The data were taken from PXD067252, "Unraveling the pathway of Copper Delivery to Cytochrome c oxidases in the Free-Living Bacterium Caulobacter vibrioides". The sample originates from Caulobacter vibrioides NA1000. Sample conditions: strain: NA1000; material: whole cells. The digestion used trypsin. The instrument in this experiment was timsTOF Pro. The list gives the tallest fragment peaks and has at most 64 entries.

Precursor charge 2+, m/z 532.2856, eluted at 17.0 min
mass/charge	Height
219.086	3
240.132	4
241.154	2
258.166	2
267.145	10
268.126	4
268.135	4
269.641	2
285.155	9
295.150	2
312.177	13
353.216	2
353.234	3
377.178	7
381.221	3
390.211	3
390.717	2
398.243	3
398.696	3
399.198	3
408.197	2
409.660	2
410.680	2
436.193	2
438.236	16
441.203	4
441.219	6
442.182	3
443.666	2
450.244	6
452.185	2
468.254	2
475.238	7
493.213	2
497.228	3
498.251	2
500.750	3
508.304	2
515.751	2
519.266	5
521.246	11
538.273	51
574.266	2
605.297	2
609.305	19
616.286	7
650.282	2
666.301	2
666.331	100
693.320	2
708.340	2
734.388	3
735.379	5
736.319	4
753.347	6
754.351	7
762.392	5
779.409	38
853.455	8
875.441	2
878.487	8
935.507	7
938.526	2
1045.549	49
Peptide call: QGVIGAPEHR (confident)
Modified residues: none
Chemical formula: C45H74N16O14
Share of listed intensity explained: 61%
Bonds covered: 8 of 9
Protein match: Glucan 1,4-beta-glucosidase (CCNA_00839, A0A0H3C7X7)
Protein's organism: Caulobacter vibrioides
Residues the ladder does not order: H9-R10
Fragment ions: {"b3-H2O": 267.15, "b3-NH3": 268.13, "b3": 285.16, "y2-NH3": 295.15, "y2": 312.18, "y7²⁺": 390.21, "b4": 398.24, "b5-NH3": 438.24, "y3": 441.22, "y9²⁺": 468.25, "y4-NH3": 521.25, "y4": 538.27, "y5": 609.31, "y6": 666.33, "b8-H2O": 734.39, "y7-NH3": 762.39, "y7": 779.41, "y8": 878.49, "y9": 935.51}